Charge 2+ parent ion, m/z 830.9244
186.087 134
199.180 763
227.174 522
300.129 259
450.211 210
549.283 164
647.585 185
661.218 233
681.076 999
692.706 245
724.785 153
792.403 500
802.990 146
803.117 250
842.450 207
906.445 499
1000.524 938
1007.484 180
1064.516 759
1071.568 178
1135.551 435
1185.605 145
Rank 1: LIANNAGTNGSVVM[+15.9949]QR (confidence 0.99)
Elemental formula: C67H117N23O24S | Calculated mass: 1659.8363 Da | Mass error: -1.2 ppm | Intensity explained: 57% | Bond coverage: 8 of 15 | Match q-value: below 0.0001
Fragment assignments:
m/z 186.087: int. AN
m/z 199.180: a(2)
m/z 227.174: b(2)
m/z 300.129: int. ANN
m/z 450.211: y(3)
m/z 549.283: y(4)
m/z 792.403: y(7)
m/z 842.450: y(8)-CH4SO
m/z 906.445: y(8)
m/z 1007.484: y(9)
m/z 1064.516: y(10)
m/z 1135.551: y(11)

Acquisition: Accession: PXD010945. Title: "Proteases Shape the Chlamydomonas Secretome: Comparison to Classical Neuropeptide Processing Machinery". This one is from Chlamydomonas reinhardtii. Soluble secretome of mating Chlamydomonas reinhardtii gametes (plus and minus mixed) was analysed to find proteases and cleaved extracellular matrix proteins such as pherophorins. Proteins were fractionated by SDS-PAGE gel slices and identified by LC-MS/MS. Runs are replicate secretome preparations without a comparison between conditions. Sample details: material: soluble secretome of mating gametes; extract: SDS-PAGE gel slice, tryptic digest. The protease here was trypsin. Instrument used: Orbitrap Fusion.